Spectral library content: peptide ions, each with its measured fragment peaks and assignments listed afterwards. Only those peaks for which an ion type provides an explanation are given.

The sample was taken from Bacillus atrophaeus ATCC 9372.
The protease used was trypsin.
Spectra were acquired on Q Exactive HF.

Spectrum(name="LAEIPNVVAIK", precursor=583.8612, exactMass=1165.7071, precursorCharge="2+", mz=[84.045, 84.081, 86.097, 87.055, 102.055, 129.102, 130.086, 143.117, 147.112, 157.133, 171.112, 185.128, 201.086, 212.102, 215.138, 225.123, 242.185, 243.133, 260.194, 270.180, 286.176, 296.158, 311.170, 314.170, 331.233, 370.736, 399.258, 410.240, 427.257, 430.301, 481.275, 529.370, 594.360, 643.411, 737.419, 740.464, 853.546, 982.593, 1053.626], height=[6, 16, 96, 3, 12, 26, 6, 2, 13, 43, 3, 71, 8, 7, 24, 4, 2, 8, 2, 2, 7, 2, 15, 65, 9, 16, 7, 9, 3, 7, 20, 3, 14, 4, 7, 100, 10, 16, 5], assignment=["Imm-E-H2O", "Imm-K-NH3", "Imm-L/I", "Imm-N", "Imm-E", "y1-H2O", "y1-NH3", "internal VA-CO", "y1", "a2", "internal VA", "b2", "internal AE", "internal PN", "internal EI-CO", "internal EI-H2O", "y2-H2O", "internal EI", "y2", "internal VVA", "a3", "b3-H2O", "internal PNV", "b3", "y3", "y7^2+", "a4", "internal PNVV", "b4", "y4", "internal PNVVA", "y5", "internal PNVVAI", "y6", "b7", "y7", "y8", "y9", "y10"])
Conf.: high, 99%